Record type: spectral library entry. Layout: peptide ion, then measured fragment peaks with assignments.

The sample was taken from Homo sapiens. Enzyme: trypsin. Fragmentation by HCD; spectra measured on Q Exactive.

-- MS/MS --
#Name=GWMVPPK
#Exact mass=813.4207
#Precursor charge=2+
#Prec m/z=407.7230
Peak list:
60.045|327 70.066|999(P immonium) 72.082|542(V immonium) 74.061|58
84.045|136 84.082|227(K-NH3 immonium) 85.040|61 86.097|664
88.040|48 101.072|68 102.056|157 104.054|72(M immonium)
110.073|324 120.082|486 129.104|280(y1-H2O) 130.088|135(y1-NH3)
132.082|213 136.077|402 143.119|64 145.099|64
147.115|285(y1) 169.135|53 173.095|47 175.121|115
183.151|69 187.115|292 193.100|71 195.122|50
197.130|80 199.109|42 200.105|51 201.126|142
211.145|53 215.104|91 216.116|324(a2) 217.136|120
218.151|91 227.108|62 244.109|334(b2) 244.167|166(y2)
245.128|110 251.155|65 266.124|47 324.159|70
331.694|73 341.222|708(y3) 342.218|68 350.693|87
357.255|100 388.254|55 412.237|92 440.291|59(y4)
471.228|75 498.785|54 501.347|56 514.373|42
525.324|72 571.334|73(y5) 600.414|86 603.336|88
643.414|60 662.384|62 663.372|53 714.421|64
Match probability: 0.98